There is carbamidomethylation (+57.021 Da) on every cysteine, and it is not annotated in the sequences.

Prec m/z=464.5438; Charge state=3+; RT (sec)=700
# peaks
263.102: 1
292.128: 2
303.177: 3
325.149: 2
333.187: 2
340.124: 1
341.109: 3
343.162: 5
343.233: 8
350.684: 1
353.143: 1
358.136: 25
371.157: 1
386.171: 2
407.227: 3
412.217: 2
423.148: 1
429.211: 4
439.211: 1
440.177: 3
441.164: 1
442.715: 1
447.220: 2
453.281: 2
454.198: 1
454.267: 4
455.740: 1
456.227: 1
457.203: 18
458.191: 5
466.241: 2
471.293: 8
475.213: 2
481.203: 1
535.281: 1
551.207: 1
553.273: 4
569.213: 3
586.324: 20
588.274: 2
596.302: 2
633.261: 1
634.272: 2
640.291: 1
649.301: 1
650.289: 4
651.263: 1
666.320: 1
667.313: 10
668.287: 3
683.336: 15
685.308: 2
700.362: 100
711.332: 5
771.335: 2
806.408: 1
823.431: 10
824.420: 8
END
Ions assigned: 333.19 is y3, 634.27 is y6, 771.34 is y7, 386.17 is y7²⁺, 442.72 is y8²⁺, 588.27 is y11²⁺
Likeliest peptide: SEGAYLHDADGTR
ID confidence: probable
PTMs: none; Elemental formula: C57H86N18O23; Calculated monoisotopic mass: 1390.6113 Da; Precursor error: -1.3 ppm; From protein: Adenosylmethionine-8-amino-7-oxononanoate aminotransferase (bioA, A0AAF1D818); Order taken from the database: S1-E2, G3-Y5, D8-D10, G11-R13
Probably mixed in: DLNDQVPK (2+), giving 343.16 is b3, 343.23 is y3, 471.29 is y4, 685.31 is b6, 700.36 is y6

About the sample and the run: Species of origin: Myxococcus xanthus. Sample details: material: cells; treatment: biotin 100 µM and cephalexin 35 µg/ml; time: 4 h; medium: 1% CTT liquid medium; extract: streptavidin enrichment of biotinylated proteins, on-bead tryptic digest. Proteins were digested with trypsin. Mass spectrometer: Orbitrap Exploris 480. Fragmentation method: HCD.